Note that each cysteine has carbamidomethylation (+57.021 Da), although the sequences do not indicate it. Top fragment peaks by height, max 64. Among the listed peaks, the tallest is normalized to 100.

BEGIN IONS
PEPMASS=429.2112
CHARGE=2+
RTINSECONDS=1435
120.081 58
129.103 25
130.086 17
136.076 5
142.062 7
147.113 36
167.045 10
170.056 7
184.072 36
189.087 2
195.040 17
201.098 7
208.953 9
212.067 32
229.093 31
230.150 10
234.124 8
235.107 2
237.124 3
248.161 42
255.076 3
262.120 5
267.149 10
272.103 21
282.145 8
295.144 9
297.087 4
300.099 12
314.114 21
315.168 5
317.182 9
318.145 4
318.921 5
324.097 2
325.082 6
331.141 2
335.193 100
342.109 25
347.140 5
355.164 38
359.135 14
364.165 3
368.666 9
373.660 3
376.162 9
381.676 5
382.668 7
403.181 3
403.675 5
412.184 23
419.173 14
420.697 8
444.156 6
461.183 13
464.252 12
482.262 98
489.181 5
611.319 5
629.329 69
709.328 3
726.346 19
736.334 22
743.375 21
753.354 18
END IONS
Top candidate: NNFFSTK (0.99)
Mods: none | Calculated monoisotopic mass: 856.4079 Da | Share of listed intensity explained: 63% | Protein: Ficolin-1 (FCN1, O00602) | Residues: 253-259 | Taxon: Homo sapiens | Observed mass: 856.408 Da | Residues whose order the peaks leave open: none
Identified fragments:
y1 147.11
y2 248.16
y3 335.19
y4 482.26
y5 629.33
y5 2+ 315.17
y6 743.38
b2 229.09
b3 376.16
y1-H2O 129.10
y1-NH3 130.09
y2-H2O 230.15
y3-H2O 317.18
y4-H2O 464.25
y5-H2O 611.32
y6-NH3 726.35
b2-NH3 212.07
b3-NH3 359.14
a2 201.10
parent-NH3 2+ 420.70
ST internal 189.09
NF-CO internal 234.12
FS internal 235.11
NF internal 262.12
FF-CO internal 267.15
FF internal 295.14
immonium F 120.08

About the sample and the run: Organism: Homo sapiens. Acquired with HCD fragmentation.